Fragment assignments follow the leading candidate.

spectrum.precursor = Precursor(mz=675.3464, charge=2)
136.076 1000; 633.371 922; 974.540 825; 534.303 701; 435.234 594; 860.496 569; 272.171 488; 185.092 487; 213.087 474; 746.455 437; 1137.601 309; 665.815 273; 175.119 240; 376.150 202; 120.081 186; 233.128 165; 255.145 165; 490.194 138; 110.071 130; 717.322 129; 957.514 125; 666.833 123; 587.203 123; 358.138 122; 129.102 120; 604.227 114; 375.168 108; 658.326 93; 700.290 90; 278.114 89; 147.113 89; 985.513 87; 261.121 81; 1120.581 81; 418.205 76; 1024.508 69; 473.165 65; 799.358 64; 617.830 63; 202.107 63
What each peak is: 175.119 (y1), 272.171 (y2), 435.234 (y3), 534.303 (y4), 633.371 (y5), 746.455 (y6), 860.496 (y7), 974.540 (y8), 1137.601 (y9), 617.830 (y10^2), 213.087 (b2), 376.150 (b3), 490.194 (b4), 717.322 (b6), 255.145 (y2-NH3), 418.205 (y3-NH3), 957.514 (y8-NH3), 1120.581 (y9-NH3), 358.138 (b3-H2O), 473.165 (b4-NH3), 587.203 (b5-NH3), 700.290 (b6-NH3), 799.358 (b7-NH3), 185.092 (a2), 666.833 (precursor-NH3^2), 233.128 (int PY-CO), 261.121 (int PY), 278.114 (int YN), 375.168 (int PYN), 136.076 (Y immonium)
Peptide call: DPYNNLVVYPR
How sure: 0.99
PTMs: none; Chemical formula: C62H92N16O18; Calculated mass: 1348.6776 Da; Mass error: +0.5 ppm; Backbone bonds with an ion: 10 of 10; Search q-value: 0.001; Protein: Arginase-2, mitochondrial (Arg2, O08691); Position in protein: 80-90; Taxon: Mus musculus; Residues the ladder does not order: none

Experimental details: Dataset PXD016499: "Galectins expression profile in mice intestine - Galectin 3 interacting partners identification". Organism of origin: Mus musculus. Experimental condition: strain: C57BL/6; material: jejunum enterocytes. Protease used: trypsin. Peptides were fragmented with HCD.